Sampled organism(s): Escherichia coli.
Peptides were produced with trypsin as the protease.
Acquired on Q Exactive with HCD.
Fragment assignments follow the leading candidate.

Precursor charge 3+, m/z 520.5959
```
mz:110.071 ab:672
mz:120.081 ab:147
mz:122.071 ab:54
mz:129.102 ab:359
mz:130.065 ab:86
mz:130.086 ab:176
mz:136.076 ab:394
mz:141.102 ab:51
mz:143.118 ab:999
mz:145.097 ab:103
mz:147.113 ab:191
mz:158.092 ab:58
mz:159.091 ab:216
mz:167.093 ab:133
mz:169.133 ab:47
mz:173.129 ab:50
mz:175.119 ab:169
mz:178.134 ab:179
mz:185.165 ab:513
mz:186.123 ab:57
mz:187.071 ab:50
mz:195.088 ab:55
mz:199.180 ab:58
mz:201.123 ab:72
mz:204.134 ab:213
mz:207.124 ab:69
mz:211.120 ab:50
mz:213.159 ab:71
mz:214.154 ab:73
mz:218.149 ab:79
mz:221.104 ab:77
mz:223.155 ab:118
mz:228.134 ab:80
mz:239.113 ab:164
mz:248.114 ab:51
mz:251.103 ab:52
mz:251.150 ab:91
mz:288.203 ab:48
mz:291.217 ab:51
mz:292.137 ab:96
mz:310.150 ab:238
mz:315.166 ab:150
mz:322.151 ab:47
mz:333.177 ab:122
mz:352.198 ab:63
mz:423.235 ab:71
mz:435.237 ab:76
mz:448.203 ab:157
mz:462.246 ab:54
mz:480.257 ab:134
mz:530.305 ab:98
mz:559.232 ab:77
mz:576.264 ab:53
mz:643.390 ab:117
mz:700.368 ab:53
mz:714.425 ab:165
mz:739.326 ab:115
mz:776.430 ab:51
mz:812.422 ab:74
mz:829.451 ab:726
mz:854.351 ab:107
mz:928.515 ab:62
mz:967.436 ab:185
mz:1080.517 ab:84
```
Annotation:
y1: 147.11
y2: 204.13
y3: 333.18
y3^2: 167.09
y4: 448.20
y5: 576.26
y6: 739.33
y7: 854.35
y8: 967.44
y9: 1080.52
b4: 480.26
y1-H2O: 129.10
y1-NH3: 130.09
y2-H2O: 186.12
y3-H2O: 315.17
y5-NH3: 559.23
b4-H2O: 462.25
a1: 143.12
a2: 214.15
EG internal: 187.07
TH-CO internal: 211.12
TH-H2O internal: 221.10
HI-CO internal: 223.16
TH internal: 239.11
HI internal: 251.15
ATH internal: 310.15
THI internal: 352.20
ATHI internal: 423.24
Imm-H: 110.07
Imm-Y: 136.08
Best candidate: [Carbamidomethyl]-IATHILDYQDEGK
Certainty: 0.65
Runners-up: IATH[Carbamidomethyl]ILDYQDEGK, probability 0.10; something unlisted, probability 0.25
Same sequence; the site is what is uncertain.